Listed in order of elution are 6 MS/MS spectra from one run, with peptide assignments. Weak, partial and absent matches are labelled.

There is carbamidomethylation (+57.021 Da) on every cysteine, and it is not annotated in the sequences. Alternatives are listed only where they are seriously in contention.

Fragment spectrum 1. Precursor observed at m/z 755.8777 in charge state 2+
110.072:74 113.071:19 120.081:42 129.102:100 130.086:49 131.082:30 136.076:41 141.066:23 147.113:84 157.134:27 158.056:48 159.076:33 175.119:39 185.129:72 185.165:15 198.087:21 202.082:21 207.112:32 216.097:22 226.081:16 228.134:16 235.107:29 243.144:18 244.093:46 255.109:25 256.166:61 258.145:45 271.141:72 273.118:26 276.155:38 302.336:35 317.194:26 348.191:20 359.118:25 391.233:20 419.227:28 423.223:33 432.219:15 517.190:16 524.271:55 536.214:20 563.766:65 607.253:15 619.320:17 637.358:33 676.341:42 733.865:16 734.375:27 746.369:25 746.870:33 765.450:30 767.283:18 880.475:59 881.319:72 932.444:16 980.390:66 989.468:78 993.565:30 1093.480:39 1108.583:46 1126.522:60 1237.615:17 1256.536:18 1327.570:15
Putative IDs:
  GTNEDIDKLTFEK with an M+1 precursor - 0.99
Modifications: none
Bonds covered: 11 of 12
Fragment ions:
mz,ion
120.081,immonium F
129.102,y1-H2O
130.086,y1-NH3
131.082,a2
141.066,b2-H2O
147.113,y1
159.076,b2
255.109,b3-H2O
258.145,y2-H2O
273.118,b3
276.155,y2
359.118,internal NED
423.223,y3
517.190,b5
524.271,y4
619.320,y10 2+
637.358,y5
676.341,y11 2+
746.369,precursor-H2O 2+
746.870,precursor-NH3 2+
765.450,y6
880.475,y7
993.565,y8
1108.583,y9
1237.615,y10

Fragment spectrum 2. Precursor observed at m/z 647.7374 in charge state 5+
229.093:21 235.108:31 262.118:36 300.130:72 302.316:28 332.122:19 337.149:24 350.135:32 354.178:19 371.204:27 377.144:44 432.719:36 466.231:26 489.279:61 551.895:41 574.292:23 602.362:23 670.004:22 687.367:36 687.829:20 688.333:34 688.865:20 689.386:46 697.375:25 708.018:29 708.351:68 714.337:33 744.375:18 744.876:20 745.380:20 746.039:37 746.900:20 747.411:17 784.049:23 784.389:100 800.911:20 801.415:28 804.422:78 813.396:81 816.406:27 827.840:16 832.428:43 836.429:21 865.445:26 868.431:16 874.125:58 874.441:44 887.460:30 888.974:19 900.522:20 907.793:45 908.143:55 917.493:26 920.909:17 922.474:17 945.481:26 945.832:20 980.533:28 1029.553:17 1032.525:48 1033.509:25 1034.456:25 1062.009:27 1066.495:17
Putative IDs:
  ANNVLTNGRPGSMGSLGNVLNHESTVRPVNK with an M+2 precursor - 0.40
  ANNVLTN[Deamidated]GRPGSMGSLGNVLNHESTVRPVNK with an M+1 precursor - 0.40
  another sequence or form - 0.20
Fragment ions, assuming the first:
mz,ion
300.130,b3
688.865,y12-NH3 2+
697.375,y12 2+
746.900,y13 2+
784.389,b8
832.428,y15 2+
874.125,y25 3+
888.974,y16 2+
900.522,y8
907.793,y26 3+
922.474,b9-H2O
945.481,y27 3+
1029.553,y9

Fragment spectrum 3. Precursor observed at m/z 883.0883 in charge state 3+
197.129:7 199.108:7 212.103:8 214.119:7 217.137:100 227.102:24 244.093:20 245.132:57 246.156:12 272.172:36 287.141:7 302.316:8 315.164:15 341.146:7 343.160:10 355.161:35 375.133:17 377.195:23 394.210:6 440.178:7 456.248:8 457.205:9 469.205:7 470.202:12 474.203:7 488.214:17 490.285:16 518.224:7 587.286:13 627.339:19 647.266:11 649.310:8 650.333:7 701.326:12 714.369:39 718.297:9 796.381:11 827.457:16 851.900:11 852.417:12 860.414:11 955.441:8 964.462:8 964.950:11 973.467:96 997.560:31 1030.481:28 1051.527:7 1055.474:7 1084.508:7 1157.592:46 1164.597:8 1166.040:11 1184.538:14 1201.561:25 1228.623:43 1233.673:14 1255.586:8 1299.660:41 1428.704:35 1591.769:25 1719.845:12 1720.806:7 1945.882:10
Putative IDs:
  LMAGDVNPEQYEAACLGLSHLMAR with an M+1 precursor - 0.99
Modifications: only the fixed ones
Bonds covered: 18 of 23
Fragment ions:
mz,ion
199.108,internal PE-CO
212.103,internal NP
214.119,internal VN
217.137,a2
227.102,internal PE
244.093,internal AGD
245.132,b2
246.156,y2
341.146,internal NPE
343.160,internal AGDV
355.161,internal PEQ
375.133,internal MAGD
377.195,y3
469.205,internal NPEQ
470.202,b5-H2O
488.214,b5
490.285,y4
518.224,internal PEQY
587.286,b6
627.339,y5
647.266,internal PEQYE
650.333,y12 2+
701.326,b7
714.369,y6
718.297,internal PEQYEA
796.381,y14 2+
827.457,y7
851.900,y15-NH3 2+
860.414,y15 2+
964.462,y17-H2O 2+
964.950,y17-NH3 2+
973.467,y17 2+
997.560,y9
1030.481,y18 2+
1055.474,b10
1157.592,y10
1166.040,y21 2+
1201.561,y22 2+
1228.623,y11
1299.660,y12
1428.704,y13
1591.769,y14
1719.845,y15

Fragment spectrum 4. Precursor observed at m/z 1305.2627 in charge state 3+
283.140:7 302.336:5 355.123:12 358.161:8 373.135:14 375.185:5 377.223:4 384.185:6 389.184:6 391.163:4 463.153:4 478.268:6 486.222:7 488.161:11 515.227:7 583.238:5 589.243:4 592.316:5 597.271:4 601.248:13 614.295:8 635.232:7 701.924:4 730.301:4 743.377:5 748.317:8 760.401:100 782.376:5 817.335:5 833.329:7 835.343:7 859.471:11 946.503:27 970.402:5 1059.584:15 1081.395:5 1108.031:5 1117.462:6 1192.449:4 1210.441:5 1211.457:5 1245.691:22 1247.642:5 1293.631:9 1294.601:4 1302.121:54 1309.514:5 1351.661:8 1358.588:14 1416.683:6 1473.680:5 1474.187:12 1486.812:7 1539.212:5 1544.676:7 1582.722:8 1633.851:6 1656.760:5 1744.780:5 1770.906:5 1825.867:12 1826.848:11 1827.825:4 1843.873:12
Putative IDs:
  IDEQDFSMDEVPYQAEEDHFQIWLSVPANTMVK with an M+2 precursor - 0.99
Modifications: none
Bonds covered: 20 of 32
Fragment ions:
mz,ion
283.140,internal PAN
355.123,internal DEQ-H2O
358.161,b3
373.135,internal DEQ
377.223,y3
384.185,internal PANT
391.163,internal QDF
478.268,y4
486.222,b4
488.161,internal DEQD
515.227,internal PANTM
583.238,b5-H2O
592.316,y5
601.248,b5
614.295,internal PANTMV
730.301,b6-H2O
743.377,y7-NH3
748.317,b6
760.401,y7
817.335,b7-H2O
835.343,b7
859.471,y8
946.503,y9
1059.584,y10
1081.395,b9
1108.031,y19 2+
1192.449,b10-H2O
1210.441,b10
1293.631,y22-NH3 2+
1302.121,y22 2+
1309.514,b11
1351.661,y23 2+
1473.680,y25 2+
1474.187,y25 2+ 13C
1486.812,y13
1539.212,y26 2+
1582.722,y27 2+
1633.851,y14
1770.906,y15

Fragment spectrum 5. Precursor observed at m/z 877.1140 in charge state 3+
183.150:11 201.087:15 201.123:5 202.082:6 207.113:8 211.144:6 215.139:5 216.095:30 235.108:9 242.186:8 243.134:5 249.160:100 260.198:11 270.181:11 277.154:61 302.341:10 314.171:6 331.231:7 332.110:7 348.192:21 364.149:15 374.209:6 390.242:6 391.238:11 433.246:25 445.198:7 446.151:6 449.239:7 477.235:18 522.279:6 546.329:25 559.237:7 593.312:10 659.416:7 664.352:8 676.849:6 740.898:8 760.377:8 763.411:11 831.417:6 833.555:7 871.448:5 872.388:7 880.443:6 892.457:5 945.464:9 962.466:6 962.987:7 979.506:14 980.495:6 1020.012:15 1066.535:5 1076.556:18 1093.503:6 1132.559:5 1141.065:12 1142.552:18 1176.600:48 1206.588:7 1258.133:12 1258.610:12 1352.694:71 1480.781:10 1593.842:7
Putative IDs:
  IYAELNSDELKPIYSEVAAMMIK with an M+1 precursor - 0.99
Modifications: none
Bonds covered: 18 of 22
Fragment ions:
mz,ion
183.150,internal PI-CO
201.087,internal AE
202.082,internal NS
207.113,internal YA-CO
211.144,internal PI
215.139,internal EL-CO
235.108,internal YA
242.186,y2-H2O
243.134,internal EL
249.160,a2
260.198,y2
277.154,b2
314.171,internal AEL
332.110,internal SDE
348.192,b3
364.149,internal YAE
374.209,y3-NH3
391.238,y3
446.151,internal NSDE
449.239,a4
477.235,b4
522.279,y4
593.312,y5
664.352,y6
676.849,y12 2+
740.898,y13 2+
763.411,y7
892.457,y8
962.466,y9-NH3
962.987,y17 2+
979.506,y9
1020.012,y18 2+
1076.556,y19 2+
1132.559,y20-NH3 2+
1141.065,y20 2+
1142.552,y10
1176.600,y21 2+
1258.133,y22 2+
1258.610,b11-H2O
1352.694,y12
1480.781,y13
1593.842,y14

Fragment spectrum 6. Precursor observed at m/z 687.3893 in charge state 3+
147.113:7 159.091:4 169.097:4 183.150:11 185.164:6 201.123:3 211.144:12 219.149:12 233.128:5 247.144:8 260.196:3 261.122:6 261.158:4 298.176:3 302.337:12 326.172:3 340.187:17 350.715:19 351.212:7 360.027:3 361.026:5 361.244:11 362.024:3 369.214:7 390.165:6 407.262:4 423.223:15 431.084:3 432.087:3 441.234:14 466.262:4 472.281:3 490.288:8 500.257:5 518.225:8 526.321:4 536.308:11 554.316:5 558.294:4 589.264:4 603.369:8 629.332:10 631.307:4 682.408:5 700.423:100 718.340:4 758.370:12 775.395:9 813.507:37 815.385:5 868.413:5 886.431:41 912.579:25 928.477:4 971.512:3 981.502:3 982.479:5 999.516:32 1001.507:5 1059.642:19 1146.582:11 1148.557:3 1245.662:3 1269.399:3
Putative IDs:
  APLSPYEQIFVLPLETIK with an M+2 precursor - 0.99
Modifications: none
Bonds covered: 15 of 17
Fragment ions:
mz,ion
147.113,y1
169.097,b2
183.150,internal PL-CO
201.123,internal LS
211.144,internal PL
219.149,internal FV-CO
233.128,internal PY-CO
247.144,internal FV
260.196,y2
261.122,internal PY
261.158,internal IF
298.176,internal PLS
340.187,internal PLE
350.715,y6 2+
361.244,y3
369.214,b4
390.165,internal PYE
407.262,y7 2+
441.234,internal PLET
466.262,b5
472.281,y4-H2O
490.288,y4
518.225,internal PYEQ
554.316,internal PLETI
558.294,internal PLSPY
603.369,y5
629.332,b6
631.307,internal PYEQI
682.408,y6-H2O
700.423,y6
758.370,b7
813.507,y7
868.413,b8-H2O
886.431,b8
912.579,y8
971.512,a9
981.502,b9-H2O
982.479,b9-NH3
999.516,b9
1059.642,y9
1146.582,b10
1245.662,b11

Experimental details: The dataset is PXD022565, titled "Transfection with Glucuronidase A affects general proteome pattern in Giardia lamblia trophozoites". Sampled organism(s): Giardia duodenalis assemblage B. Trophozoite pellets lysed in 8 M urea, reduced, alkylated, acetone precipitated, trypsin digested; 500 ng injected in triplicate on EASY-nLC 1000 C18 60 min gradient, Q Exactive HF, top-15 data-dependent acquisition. Sample details: strain: WBC6; material: trophozoites; genotype: wild type (untransfected); medium: modified TYI-S-33. Cleavage enzyme: trypsin. Run on Q Exactive HF, fragmented with HCD.